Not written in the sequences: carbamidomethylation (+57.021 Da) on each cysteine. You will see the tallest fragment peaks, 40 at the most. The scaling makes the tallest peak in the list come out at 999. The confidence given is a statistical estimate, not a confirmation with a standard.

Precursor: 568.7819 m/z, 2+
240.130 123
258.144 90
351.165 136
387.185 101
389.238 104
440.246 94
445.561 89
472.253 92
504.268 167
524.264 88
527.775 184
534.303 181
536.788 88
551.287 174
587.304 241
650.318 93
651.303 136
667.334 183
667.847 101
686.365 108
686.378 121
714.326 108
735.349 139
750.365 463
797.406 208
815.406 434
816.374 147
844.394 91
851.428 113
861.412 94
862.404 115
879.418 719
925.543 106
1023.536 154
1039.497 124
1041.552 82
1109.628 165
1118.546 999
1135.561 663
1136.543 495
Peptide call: EKEVM(ox)DLEK
Conf.: 99%
Alternatives: none
PTMs: oxidation on M5; Calculated mass: 1135.5431 Da; Bonds covered: 6 of 8; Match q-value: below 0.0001; Measured neutral mass: 1135.549 Da; Stretches of unproven order: E1-K2, E8-K9
Explained peaks:
b2-H2O+ 240.130
b2+ 258.144
b3+ 387.185
y3+ 389.238
y4+ 504.268
y5-CH4SO+ 587.304
y5+ 651.303
y6+ 750.365
b7-CH4SO+ 797.406
b7+ 861.412
y7-NH3+ 862.404
y7+ 879.418
prec+ 1136.543

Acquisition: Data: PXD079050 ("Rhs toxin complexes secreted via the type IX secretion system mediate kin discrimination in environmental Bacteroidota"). The sample was obtained from Chryseobacterium nematophagum. Recorded for this sample: material: culture supernatant (secreted proteins); time: overnight culture; extract: TCA precipitation. Protease: trypsin. Mass spectrometer used: timsTOF HT.